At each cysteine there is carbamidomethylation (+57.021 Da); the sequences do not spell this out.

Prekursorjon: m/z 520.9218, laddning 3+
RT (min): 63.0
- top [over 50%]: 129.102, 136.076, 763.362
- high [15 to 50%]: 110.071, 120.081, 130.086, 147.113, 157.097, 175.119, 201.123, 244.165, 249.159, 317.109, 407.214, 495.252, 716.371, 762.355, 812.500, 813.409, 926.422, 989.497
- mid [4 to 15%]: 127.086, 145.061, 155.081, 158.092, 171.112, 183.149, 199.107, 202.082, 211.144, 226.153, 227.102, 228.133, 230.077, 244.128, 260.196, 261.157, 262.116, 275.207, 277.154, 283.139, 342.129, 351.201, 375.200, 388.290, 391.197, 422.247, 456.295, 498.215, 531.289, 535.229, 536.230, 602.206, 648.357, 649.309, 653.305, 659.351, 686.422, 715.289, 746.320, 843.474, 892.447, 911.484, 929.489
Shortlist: {"VGVSGGDPEDMEIKK": 0.99}
Calculated mass: 1559.7501 Da | Precursor mass error: -4.2 ppm | Intensity explained: 31% | Protein: Mannosyl-oligosaccharide 1,2-alpha-mannosidase IB (Man1a2, P39098) | Taxon: Mus musculus
Peak labels: 147.113: y1, 275.207: y2, 388.290: y3, 892.447: y7, 989.497: y8, 495.252: y8^2, 653.305: y12^2, 157.097: b2, 130.086: y1-17, 129.102: a2, 202.082: int(SGG), 230.077: int(GGD), 244.128: int(GVS), 317.109: int(SGGD), 342.129: int(DPE)

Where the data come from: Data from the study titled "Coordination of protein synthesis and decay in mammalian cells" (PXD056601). This one is from Mus musculus. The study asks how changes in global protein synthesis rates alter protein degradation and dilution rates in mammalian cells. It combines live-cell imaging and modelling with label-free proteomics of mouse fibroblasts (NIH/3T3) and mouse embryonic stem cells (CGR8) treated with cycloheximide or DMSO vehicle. For digestion, trypsin was used. Mass spectrometer: Orbitrap Exploris 480. Fragmentation method: HCD.